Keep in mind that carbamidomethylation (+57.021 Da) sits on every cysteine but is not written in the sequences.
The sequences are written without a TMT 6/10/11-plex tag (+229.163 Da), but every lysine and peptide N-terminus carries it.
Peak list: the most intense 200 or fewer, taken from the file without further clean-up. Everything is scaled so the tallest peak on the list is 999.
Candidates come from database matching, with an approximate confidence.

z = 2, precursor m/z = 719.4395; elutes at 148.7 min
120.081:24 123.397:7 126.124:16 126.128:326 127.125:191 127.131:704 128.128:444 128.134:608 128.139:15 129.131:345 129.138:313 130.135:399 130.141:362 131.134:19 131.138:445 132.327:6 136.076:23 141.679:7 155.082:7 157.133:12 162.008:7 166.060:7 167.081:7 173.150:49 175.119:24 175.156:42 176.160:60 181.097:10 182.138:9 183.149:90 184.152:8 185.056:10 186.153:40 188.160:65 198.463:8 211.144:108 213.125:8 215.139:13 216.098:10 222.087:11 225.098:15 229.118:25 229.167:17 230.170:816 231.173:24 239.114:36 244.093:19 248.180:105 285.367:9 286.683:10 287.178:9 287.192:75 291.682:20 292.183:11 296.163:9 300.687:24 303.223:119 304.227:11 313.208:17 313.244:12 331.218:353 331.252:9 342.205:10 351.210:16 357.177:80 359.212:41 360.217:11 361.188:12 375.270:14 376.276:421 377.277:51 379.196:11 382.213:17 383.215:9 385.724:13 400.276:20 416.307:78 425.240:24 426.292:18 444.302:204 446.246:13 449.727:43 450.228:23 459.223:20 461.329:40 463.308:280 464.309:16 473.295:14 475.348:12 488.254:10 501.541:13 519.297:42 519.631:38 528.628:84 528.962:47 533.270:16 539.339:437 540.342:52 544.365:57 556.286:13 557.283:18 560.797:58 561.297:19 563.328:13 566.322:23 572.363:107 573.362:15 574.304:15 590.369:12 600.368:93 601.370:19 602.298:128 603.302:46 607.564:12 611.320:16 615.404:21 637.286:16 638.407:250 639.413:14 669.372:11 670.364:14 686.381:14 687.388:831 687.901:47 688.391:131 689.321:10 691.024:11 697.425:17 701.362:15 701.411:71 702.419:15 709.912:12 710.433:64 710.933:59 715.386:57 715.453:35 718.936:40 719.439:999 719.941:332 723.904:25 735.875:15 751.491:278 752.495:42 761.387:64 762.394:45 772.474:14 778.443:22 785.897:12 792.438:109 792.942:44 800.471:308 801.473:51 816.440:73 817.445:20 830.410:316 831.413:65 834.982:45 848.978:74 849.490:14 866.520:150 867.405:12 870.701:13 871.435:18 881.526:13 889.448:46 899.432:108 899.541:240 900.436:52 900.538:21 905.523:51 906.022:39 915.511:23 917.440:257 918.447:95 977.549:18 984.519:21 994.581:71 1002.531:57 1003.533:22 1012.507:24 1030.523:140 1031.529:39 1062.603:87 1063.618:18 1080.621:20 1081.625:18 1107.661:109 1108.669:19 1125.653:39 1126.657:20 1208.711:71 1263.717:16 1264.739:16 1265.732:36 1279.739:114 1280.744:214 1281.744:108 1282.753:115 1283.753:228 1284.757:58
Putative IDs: {"TLQDIVYK": "99%"}
Mods: only the fixed ones; Calculated monoisotopic mass: 1436.8645 Da; Mass error: -0.0 ppm; Bond coverage: 7 of 7
Peak annotations: 376.28 y1, 539.34 y2, 638.41 y3, 751.49 y4, 866.52 y5, 994.58 y6, 1107.66 y7, 331.22 b1, 444.30 b2, 572.36 b3, 687.39 b4, 800.47 b5, 899.54 b6, 1062.60 b7, 849.49 y5-NH3, 977.55 y6-NH3, 426.29 b2-H2O, 669.37 b4-H2O, 670.36 b4-NH3, 881.53 b6-H2O, 303.22 a1, 416.31 a2, 544.37 a3, 772.47 a5, 710.43 precursor-H2O++, 719.44 precursor++, 216.10 internal QD-CO, 229.12 internal DI, 244.09 internal QD, 357.18 internal LQD, 136.08 immonium Y, 230.17 whole tag, 126.12 reporter, 126.13 reporter, 127.13 reporter, 127.13 reporter, 128.13 reporter, 128.13 reporter, 128.14 reporter, 129.13 reporter, 129.14 reporter, 130.14 reporter, 130.14 reporter, 131.13 reporter, 131.14 reporter, 231.17 whole tag 13C, 304.23 a1 13C, 377.28 y1 13C, 540.34 y2 13C, 573.36 b3 13C, 639.41 y3 13C, 688.39 b4 13C, 710.93 precursor-H2O++ 13C, 719.94 precursor++ 13C, 752.50 y4 13C, 801.47 b5 13C, 900.54 b6 13C, 1108.67 y7 13C

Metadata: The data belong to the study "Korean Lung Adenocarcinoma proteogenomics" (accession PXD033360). Sampled organism(s): Homo sapiens. Recorded for this sample: material: lung tissue; clinical group: never-smoker lung adenocarcinoma without EGFR or ALK alteration; extract: tryptic peptides, high-pH reversed-phase fraction, global proteome; fraction: 13. Proteolysis: trypsin. Acquisition details: instrument Q Exactive, fragmentation HCD.